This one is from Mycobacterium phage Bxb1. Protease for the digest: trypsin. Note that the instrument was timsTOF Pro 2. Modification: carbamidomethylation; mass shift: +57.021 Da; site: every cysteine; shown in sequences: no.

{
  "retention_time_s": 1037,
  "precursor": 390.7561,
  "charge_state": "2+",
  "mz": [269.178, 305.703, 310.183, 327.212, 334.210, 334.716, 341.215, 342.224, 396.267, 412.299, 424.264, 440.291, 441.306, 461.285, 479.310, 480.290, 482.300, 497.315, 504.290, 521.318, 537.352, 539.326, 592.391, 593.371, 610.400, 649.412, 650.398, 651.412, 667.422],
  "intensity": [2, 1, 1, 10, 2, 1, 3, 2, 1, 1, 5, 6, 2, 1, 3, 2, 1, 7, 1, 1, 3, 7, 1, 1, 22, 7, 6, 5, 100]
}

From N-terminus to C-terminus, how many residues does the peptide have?
Residue count: 7.

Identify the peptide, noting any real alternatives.
LGIRPPK 99%

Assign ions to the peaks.
341.215 is y3; 497.315 is y4; 610.400 is y5; 305.703 is y5++; 667.422 is y6; 334.210 is y6++; 440.291 is b4; 537.352 is b5; 269.178 is b5++; 480.290 is y4-NH3; 593.371 is y5-NH3; 650.398 is y6-NH3; 412.299 is a4; 327.212 is internal GIR; 424.264 is internal GIRP

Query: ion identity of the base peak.
That peak, m/z 667.422, is y6: the last 6 residues (GIRPPK), charge 1+.